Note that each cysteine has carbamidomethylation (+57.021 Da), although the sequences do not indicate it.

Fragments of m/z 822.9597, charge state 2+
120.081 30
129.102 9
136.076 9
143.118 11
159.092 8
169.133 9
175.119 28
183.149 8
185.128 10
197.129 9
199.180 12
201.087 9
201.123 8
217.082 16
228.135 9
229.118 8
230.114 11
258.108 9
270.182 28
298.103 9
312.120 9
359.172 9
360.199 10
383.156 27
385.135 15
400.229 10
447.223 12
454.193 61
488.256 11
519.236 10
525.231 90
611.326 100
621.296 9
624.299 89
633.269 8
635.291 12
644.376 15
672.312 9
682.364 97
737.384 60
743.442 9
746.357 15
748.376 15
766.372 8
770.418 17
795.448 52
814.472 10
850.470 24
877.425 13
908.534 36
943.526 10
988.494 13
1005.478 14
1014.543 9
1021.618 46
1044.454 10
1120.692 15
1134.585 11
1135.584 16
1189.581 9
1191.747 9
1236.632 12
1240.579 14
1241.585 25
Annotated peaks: 175.119: y1, 400.229: y3, 611.326: y5, 682.364: y6, 795.448: y7, 908.534: y8, 1021.618: y9, 1120.692: y10, 312.120: b3, 383.156: b4, 454.193: b5, 525.231: b6, 624.299: b7, 737.384: b8, 850.470: b9, 185.128: internal-LA, 201.087: internal-AE
Best match: (-17.03)-QAEAAAVLLLAPNPQR - high
Mods: cyclisation to pyroglutamate on the N-terminus
Mass error: +3.2 ppm
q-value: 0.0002
Observed mass: 1643.905 Da

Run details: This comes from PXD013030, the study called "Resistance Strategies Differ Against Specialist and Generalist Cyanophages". Conditions of this sample: organism: Synechococcus; treatment: cyanophage infection. The peptides come from proteins digested with trypsin. The instrument in this experiment was Q Exactive; ions were fragmented by HCD.